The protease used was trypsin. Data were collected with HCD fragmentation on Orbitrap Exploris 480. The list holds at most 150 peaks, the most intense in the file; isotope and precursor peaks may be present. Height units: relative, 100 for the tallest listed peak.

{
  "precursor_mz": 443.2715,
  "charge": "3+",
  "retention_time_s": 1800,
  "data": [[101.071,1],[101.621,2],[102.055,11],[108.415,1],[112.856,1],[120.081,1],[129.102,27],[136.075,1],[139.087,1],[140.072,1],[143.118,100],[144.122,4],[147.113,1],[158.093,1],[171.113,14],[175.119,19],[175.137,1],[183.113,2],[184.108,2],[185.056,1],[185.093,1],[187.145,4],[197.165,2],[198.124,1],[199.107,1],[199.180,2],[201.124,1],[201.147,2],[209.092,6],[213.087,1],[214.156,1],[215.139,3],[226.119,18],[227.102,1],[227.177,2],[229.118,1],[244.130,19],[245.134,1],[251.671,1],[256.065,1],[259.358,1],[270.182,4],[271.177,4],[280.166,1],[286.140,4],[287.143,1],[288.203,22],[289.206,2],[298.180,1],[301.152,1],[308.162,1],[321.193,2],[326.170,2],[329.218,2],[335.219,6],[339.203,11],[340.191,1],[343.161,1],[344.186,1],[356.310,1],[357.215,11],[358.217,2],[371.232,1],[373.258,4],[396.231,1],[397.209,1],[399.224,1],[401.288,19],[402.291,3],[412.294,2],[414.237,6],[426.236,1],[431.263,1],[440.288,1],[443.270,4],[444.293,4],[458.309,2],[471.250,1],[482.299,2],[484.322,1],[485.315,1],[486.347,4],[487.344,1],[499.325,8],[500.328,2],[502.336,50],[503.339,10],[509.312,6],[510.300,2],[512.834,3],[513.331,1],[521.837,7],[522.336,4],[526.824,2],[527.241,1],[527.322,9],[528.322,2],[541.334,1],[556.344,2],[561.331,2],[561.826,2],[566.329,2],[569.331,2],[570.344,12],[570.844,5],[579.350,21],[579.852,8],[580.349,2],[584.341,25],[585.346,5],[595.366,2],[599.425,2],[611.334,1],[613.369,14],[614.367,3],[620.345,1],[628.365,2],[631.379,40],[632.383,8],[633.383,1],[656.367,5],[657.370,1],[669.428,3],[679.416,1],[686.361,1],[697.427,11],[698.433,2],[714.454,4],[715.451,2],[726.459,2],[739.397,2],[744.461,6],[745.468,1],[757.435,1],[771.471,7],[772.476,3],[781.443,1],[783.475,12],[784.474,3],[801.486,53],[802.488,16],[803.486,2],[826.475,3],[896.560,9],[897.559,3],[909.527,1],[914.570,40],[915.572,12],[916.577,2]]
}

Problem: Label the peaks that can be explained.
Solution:
Imm-E: 102.055
a2: 143.118
a2 isotope: 144.122
y1-NH3: 158.093
b2: 171.113
y1: 175.119
internal-TI-CO: 187.145
b4-NH3++: 199.107
internal-II-CO: 199.180
internal-ID-CO: 201.124
y3++: 201.147
internal-TI: 215.139
internal-II: 227.177
internal-ID: 229.118
internal-DK: 244.130
internal-DK isotope: 245.134
y4++: 251.671
y2-NH3: 271.177
b3: 286.140
b3 isotope: 287.143
y2: 288.203
y2 isotope: 289.206
internal-IDK: 357.215
internal-IDK isotope: 358.217
b4-NH3: 397.209
y3: 401.288
y3 isotope: 402.291
internal-KLGI: 412.294
b4: 414.237
precursor+++: 443.270
y4-H2O: 484.322
a5: 499.325
a5 isotope: 500.328
y4: 502.336
y4 isotope: 503.339
b5-H2O: 509.312
y9-H2O++: 512.834
y9-H2O++ isotope: 513.331
y9++: 521.837
y9++ isotope: 522.336
b5: 527.322
b5 isotope: 528.322
a6: 556.344
b6-H2O: 566.329
y10-H2O++: 570.344
y10-H2O++ isotope: 570.844
y10++: 579.350
y10++ isotope: 579.852
y10++ 2nd isotope: 580.349
b6: 584.341
b6 isotope: 585.346
y5-H2O: 613.369
y5-H2O isotope: 614.367
y5: 631.379
y5 isotope: 632.383
y5 2nd isotope: 633.383
a7: 669.428
b7-H2O: 679.416
b7: 697.427
b7 isotope: 698.433
y6-H2O: 726.459
y6: 744.461
y6 isotope: 745.468
y7-H2O: 783.475
y7-H2O isotope: 784.474
y7: 801.486
y7 isotope: 802.488
y7 2nd isotope: 803.486
b8: 826.475
y8-H2O: 896.560
y8-H2O isotope: 897.559
y8: 914.570
y8 isotope: 915.572
y8 2nd isotope: 916.577

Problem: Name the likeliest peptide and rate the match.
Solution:
  GIDKLGIETIIR (0.99)